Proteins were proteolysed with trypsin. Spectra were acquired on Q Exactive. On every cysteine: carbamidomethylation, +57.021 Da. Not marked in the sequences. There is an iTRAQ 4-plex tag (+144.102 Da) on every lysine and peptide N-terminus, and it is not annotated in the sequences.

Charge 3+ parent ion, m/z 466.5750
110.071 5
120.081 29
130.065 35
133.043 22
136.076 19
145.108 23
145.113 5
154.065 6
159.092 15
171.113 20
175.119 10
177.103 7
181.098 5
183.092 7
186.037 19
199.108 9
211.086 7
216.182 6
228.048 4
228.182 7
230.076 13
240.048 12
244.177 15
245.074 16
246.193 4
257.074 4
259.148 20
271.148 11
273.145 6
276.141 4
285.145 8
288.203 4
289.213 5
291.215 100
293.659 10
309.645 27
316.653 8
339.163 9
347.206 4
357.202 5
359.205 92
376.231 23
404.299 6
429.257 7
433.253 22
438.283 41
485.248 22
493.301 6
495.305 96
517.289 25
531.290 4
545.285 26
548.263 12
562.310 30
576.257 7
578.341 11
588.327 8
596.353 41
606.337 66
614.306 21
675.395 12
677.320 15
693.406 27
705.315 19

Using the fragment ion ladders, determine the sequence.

Given a precursor m/z of 466.5750 and a charge of 3+, the neutral mass equals 1396.703 Da.

Beginning at water plus a proton (19.018), read the y ions from the C-terminus:
y1 291.215: +272.197 = K(+144.10)
y2 438.283: +147.068 = F
y3 495.305: +57.022 = G
y4 596.353: +101.048 = T
y5 693.406: +97.053 = P
Beyond the last y ion, up to the whole peptide (MH+): 704.30 = a gap (residues unknown)

b-ion series, N-terminus onward, starting at 1.007 (a proton):
b1 244.177: +243.170 = V with the terminal +144.10
b2 359.205: +115.028 = D
b3 545.285: +186.080 = W
b4 705.315: +160.030 = C(+57.02)

The matched peptide is VDWCPTGFK, calculated mass 1396.705 Da.

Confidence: confident
Labelled peaks:
- immonium F, 120.08
- immonium C(cam), 133.04
- whole tag, 145.11
- immonium W, 159.09
- internal PT-CO, 171.11
- internal PT-H2O, 181.10
- internal PT, 199.11
- a1, 216.18
- b1, 244.18
- y1, 291.22
- y5++, 347.21
- b2, 359.21
- y2, 438.28
- y3, 495.31
- a3, 517.29
- b3, 545.29
- y4-H2O, 578.34
- y4, 596.35
- y5-H2O, 675.40
- a4, 677.32
- y5, 693.41
- b4, 705.32